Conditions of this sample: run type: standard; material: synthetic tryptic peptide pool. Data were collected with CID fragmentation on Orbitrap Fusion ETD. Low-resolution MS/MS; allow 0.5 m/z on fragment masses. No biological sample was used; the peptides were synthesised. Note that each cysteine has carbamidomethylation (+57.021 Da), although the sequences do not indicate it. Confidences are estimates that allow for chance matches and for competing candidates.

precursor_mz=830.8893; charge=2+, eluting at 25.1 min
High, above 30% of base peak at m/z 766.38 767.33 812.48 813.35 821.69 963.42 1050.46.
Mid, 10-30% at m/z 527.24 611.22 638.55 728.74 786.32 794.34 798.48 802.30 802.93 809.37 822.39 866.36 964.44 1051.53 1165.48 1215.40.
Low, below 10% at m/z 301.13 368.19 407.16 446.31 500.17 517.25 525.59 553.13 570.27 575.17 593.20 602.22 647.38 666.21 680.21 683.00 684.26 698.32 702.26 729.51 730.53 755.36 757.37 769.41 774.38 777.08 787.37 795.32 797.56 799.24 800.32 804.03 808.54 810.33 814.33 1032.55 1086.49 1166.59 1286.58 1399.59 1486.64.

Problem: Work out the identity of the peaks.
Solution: 446.31 (y4), 575.17 (y5 +E), 809.37 (y7 +PH), 866.36 (y8 +G), 963.42 (y9 +P), 1050.46 (y10 +S), 525.59 (y10^2), 1165.48 (y11 +D), 647.38 (y12^2 +Q), 728.74 (y13^2 +Y), 757.37 (y14^2 +G), 368.19 (b3 +FGY), 611.22 (b5 +QD), 698.32 (b6 +S), 1086.49 (b10), 1215.40 (b11 +E), 1286.58 (b12 +A), 1399.59 (b13 +L), 1486.64 (b14 +S), 1032.55 (y10-18), 593.20 (b5-18), 680.21 (b6-18), 821.69 (precursor-18^2), 810.33 (y7 13C), 964.44 (y9 13C), 1051.53 (y10 13C), 1166.59 (y11 13C)

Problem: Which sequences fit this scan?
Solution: FGYQDSPGPHEALSR
Confidence: confident

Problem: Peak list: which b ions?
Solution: b3, b5, b6, b10, b11, b12, b13 and b14.

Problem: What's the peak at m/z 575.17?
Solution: Identity of m/z 575.17: y5 - the last 5 residues (EALSR), charge 1+.

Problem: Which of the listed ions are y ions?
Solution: y4, y5, y7, y8, y9, y10, y11, y12, y13 and y14.